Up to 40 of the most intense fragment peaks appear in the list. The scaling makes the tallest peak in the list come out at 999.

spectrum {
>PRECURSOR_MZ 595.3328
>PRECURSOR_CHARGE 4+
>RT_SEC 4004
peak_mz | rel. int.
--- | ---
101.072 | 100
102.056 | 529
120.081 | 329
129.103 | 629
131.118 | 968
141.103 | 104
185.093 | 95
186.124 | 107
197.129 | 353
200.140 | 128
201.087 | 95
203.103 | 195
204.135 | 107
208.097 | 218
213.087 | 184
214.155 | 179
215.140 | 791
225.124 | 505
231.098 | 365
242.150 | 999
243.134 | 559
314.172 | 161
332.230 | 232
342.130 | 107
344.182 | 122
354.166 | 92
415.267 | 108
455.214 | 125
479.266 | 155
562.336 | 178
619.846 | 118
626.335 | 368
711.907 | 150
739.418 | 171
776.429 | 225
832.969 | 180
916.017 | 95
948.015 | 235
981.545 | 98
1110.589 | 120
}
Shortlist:
1. LQLETEIEALKEELLFM[+15.9949]K[+57.0215]K (outside chance, 30%)
2. LQLETEIEALKEELLFM[+15.9949]KK[+57.0215] (outside chance, 10%)
These differ only in where the modification sits.
Labelled peaks (first sequence): imm. Q (101.072); imm. E (102.056); imm. F (120.081); y1-H2O+ (129.103); a2+ (214.155); b2-NH3+ (225.124); b2+ (242.150); int. IEA (314.172); y2+ (332.230); int. LET (344.182); y3-CH4SO+ (415.267); y3+ (479.266); y4-CH4SO+ (562.336); y9++ (619.846); y4+ (626.335); y11++ (711.907); y5+ (739.418); y12++ (776.429); y13++ (832.969); y15-CH4SO++ (916.017); y15++ (948.015); y7+ (981.545); y8+ (1110.589)

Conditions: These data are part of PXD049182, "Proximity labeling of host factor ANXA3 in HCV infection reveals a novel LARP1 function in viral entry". Sample conditions: organism: Homo sapiens; hepatitis C virus; strain: Huh7.5; material: cell lysate streptavidin pull-down; extract: biotinylated proteins, streptavidin enrichment, in-gel trypsin digest. The protease used was trypsin. The spectra come from Q Exactive, and fragmentation was by HCD.